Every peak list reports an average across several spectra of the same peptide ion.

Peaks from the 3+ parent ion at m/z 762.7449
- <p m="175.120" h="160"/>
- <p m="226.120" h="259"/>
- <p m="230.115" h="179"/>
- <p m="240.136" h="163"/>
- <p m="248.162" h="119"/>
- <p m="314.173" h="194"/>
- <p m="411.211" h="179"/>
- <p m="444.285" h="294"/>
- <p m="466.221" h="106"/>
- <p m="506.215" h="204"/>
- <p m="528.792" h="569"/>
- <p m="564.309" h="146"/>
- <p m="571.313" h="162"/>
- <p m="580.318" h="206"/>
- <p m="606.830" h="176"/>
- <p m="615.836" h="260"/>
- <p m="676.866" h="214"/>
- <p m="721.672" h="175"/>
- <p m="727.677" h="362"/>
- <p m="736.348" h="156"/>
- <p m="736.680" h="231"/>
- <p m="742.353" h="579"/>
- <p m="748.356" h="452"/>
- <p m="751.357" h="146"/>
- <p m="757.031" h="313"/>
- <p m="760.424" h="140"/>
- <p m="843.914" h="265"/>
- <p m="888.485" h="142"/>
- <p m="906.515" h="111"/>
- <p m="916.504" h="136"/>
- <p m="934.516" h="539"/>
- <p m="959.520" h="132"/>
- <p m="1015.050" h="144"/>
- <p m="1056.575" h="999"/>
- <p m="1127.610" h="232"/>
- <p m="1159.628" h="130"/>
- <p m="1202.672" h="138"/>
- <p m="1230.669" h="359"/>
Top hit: EKSPRPAPAPQAPAQNTTPVTK
Assignment confidence: 90%
Formula: C99H164N30O32; Bond coverage: 9 of 21; Stretches of unproven order: E1-K2, S3-A9, P10-Q11, N16-T18, P19-V20, T21-K22
Ions assigned: 226.120 int(PQ) | 240.136 b2-H2O | 248.162 y2 | 444.285 y4 | 528.792 y10^2+ | 564.309 y11^2+ | 571.313 b11-H2O^2+ | 580.318 b11^2+ | 606.830 b12-H2O^2+ | 615.836 b12^2+ | 676.866 y13^2+ | 760.424 y7 | 888.485 y8 | 906.515 a9 | 916.504 b9-H2O | 934.516 b9 | 959.520 y9 | 1015.050 y20^2+ | 1056.575 y10 | 1127.610 y11 | 1159.628 b11 | 1202.672 a12 | 1230.669 b12

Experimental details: Species sampled: Escherichia coli. Fragmentation mode: HCD.